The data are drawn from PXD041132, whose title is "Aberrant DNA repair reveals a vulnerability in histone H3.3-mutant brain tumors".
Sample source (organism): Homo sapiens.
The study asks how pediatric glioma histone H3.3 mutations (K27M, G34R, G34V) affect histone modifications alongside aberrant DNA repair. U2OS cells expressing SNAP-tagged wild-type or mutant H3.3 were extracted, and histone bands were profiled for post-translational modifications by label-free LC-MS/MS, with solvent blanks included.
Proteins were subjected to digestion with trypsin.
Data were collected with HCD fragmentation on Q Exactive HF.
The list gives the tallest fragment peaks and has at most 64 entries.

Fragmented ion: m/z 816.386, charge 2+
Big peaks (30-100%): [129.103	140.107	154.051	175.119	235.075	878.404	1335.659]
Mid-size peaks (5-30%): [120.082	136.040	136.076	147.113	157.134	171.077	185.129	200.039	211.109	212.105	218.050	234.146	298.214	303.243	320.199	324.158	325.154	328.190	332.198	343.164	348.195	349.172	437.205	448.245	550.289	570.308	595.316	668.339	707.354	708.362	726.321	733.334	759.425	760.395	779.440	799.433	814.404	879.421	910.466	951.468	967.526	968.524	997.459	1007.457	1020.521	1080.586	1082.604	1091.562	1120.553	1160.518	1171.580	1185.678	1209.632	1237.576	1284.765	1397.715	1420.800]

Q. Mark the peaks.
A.
120.082 → F immonium
129.103 → y1-H2O
147.113 → y1
171.077 → b2-CH4SO
234.146 → y2
235.075 → b2
349.172 → y3
448.245 → y4
595.316 → y5
779.440 → y6
910.466 → y7
1080.586 → y9
1120.553 → b10-CH4SO
1209.632 → y10
1397.715 → y12

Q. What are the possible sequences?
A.
1) SM(ox)STEGLMK(prop)FVDSK - 90%